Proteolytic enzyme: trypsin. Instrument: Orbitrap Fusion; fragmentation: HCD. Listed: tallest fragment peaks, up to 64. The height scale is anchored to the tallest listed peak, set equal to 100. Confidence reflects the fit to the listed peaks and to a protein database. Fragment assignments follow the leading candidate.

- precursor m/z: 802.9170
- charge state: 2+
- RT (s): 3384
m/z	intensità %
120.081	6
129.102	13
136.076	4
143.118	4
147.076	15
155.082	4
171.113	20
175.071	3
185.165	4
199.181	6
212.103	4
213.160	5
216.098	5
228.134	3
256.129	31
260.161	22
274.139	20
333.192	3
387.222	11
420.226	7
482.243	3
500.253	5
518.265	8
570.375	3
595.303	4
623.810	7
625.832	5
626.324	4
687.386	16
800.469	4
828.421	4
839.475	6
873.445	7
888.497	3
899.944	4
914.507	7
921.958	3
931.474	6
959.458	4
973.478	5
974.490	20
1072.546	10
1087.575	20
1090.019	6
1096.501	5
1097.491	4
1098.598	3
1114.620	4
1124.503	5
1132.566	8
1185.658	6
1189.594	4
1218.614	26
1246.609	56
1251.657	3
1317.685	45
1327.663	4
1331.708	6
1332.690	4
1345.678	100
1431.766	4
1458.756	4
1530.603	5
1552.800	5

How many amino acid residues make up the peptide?
It has 16 residues.

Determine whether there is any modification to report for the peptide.
No, there is none to report.

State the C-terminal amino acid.
A = alanine.

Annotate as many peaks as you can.
147.08: y2 +GA | 260.16: y3 +I | 873.45: y9 | 974.49: y10 +T | 1087.58: y11 +I | 1218.61: y12 +M | 1331.71: y13 +L | 175.07: b2 +SS | 274.14: b3 +V | 387.22: b4 +L | 518.27: b5 +M | 888.50: b8 +ITR | 1132.57: b10 +ED | 1189.59: b11 +G | 595.30: b11++ | 1246.61: b12 +G | 623.81: b12++ | 1345.68: b13 +V | 1458.76: b14 +I | 256.13: b3-H2O | 500.25: b5-H2O | 1327.66: b13-H2O | 1317.69: a13 | 143.12: IG-CO internal | 171.11: IG internal | 185.17: VL-CO internal | 213.16: VL internal

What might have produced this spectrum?
SSVLMITREDGGVIGA - very strong

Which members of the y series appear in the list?
y2, y3, y9, y10, y11, y12 and y13.

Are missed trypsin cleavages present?
1 skipped, after R8.

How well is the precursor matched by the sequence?
Against the calculated m/z of 802.9193, the error is -2.8 ppm.